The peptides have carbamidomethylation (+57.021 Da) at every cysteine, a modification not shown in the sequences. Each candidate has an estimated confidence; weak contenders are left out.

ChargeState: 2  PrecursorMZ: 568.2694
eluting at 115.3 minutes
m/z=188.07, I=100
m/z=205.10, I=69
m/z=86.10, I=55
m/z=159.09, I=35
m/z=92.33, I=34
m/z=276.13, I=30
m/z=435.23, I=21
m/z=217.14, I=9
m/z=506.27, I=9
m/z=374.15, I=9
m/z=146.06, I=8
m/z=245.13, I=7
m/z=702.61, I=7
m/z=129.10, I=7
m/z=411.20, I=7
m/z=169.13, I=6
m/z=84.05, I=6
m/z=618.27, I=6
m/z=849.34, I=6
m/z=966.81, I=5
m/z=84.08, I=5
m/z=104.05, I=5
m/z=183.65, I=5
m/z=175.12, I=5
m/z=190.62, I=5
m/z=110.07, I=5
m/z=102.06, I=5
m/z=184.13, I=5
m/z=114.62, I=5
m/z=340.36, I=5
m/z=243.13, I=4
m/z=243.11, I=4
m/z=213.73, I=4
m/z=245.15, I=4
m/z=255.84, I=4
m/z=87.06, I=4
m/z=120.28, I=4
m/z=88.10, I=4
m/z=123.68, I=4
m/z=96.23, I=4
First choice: LMMNQLEAW (confidence 99%)
Molecular formula: C50H78N12O14S2; Theoretical neutral mass: 1134.5202 Da; Explained intensity: 46%; Backbone bonds with an ion: 4 of 8; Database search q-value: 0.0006; Protein match: Mitochondrial ornithine transporter 1 (Slc25a15, Q9WVD5); Precursor neutral mass: 1134.524 Da; Stretches of unproven order: L1-M2, M3-Q5, L6-E7
Interpreted peaks: 84.05 imm. E-H2O | 86.10 imm. L/I | 87.06 imm. N | 104.05 imm. M | 159.09 imm. W | 205.10 y(1) | 217.14 a(2) | 243.11 int(NQ) | 243.13 int(LE) | 245.13 b(2) | 276.13 y(2) | 374.15 int(MNQ) | 618.27 b(5)

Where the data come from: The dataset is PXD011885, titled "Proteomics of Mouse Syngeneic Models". The sample under study is from Mus musculus. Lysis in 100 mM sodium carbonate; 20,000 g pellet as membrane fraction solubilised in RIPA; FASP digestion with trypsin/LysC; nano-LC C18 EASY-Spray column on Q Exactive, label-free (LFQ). Conditions of this sample: strain: F9; tumor type: teratocarcinoma; extract: membrane-enriched fraction. Digestion: trypsin. The peptide ions were fragmented by HCD; the mass spectrometer was Q Exactive.